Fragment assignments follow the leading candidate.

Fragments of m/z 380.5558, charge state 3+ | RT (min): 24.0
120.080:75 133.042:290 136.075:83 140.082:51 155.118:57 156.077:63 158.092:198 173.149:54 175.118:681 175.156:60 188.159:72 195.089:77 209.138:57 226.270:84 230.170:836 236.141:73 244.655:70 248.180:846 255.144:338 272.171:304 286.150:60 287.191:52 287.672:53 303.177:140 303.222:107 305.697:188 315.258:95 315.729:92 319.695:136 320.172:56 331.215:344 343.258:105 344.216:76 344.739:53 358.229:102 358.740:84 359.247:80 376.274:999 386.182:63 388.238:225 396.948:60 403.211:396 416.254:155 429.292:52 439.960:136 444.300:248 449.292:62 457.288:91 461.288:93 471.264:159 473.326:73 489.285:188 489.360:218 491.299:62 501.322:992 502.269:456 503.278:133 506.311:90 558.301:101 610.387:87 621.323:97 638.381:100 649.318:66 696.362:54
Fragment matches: {"158.09": "y1-NH3", "175.12": "y1", "230.17": "whole tag", "255.14": "y2-NH3", "272.17": "y2", "303.22": "a1", "319.70": "b4^2", "320.17": "y5^2", "331.22": "b1", "386.18": "y3-NH3", "403.21": "y3", "444.30": "b2", "473.33": "a3", "501.32": "b3", "610.39": "a4", "638.38": "b4", "696.36": "y6"}
Plausible peptides:
- [TMT6plex]-TLGHVMPR (firm)
Explained intensity: 43%
Backbone bonds with an ion: 7 of 7
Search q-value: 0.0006
Neutral mass: 1138.646 Da

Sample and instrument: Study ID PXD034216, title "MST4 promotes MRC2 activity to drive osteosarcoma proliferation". Sampled organism(s): Homo sapiens. The sample: strain: SaOS-2; material: osteosarcoma cells; tmt mix: MST4 overexpression and empty vector control, three replicates each. The proteins were cleaved with trypsin. Instrument and fragmentation method: Orbitrap Fusion, HCD.